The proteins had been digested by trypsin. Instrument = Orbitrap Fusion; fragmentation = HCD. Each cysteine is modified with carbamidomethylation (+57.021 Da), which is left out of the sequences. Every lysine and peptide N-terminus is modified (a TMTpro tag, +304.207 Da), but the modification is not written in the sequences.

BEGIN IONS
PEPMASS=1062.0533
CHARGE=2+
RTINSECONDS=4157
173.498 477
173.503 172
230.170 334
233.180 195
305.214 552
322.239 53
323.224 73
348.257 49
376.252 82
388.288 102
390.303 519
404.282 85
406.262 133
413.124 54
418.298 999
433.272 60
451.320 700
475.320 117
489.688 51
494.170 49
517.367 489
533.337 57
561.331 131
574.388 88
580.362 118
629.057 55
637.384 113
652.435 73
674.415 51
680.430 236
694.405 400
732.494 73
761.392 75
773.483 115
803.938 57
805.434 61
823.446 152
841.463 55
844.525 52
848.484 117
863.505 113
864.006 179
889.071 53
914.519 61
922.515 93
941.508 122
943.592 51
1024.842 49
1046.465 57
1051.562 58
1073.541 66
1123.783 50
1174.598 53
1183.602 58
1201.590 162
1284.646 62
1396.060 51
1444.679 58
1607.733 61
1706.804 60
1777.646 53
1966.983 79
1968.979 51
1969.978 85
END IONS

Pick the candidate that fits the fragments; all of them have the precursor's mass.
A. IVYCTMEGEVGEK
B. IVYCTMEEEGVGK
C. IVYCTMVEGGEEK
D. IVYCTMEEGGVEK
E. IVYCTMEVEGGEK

E, peptide IVYCTMEVEGGEK.

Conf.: confident
Interpreted peaks:
451.320 → y1
580.362 → y2
637.384 → y3
694.405 → y4
823.446 → y5
922.515 → y6
1051.562 → y7
418.298 → b1
517.367 → b2
680.430 → b3
941.508 → b5
1201.590 → b7
805.434 → y5-18
390.303 → a1
652.435 → a3
305.214 → tag ion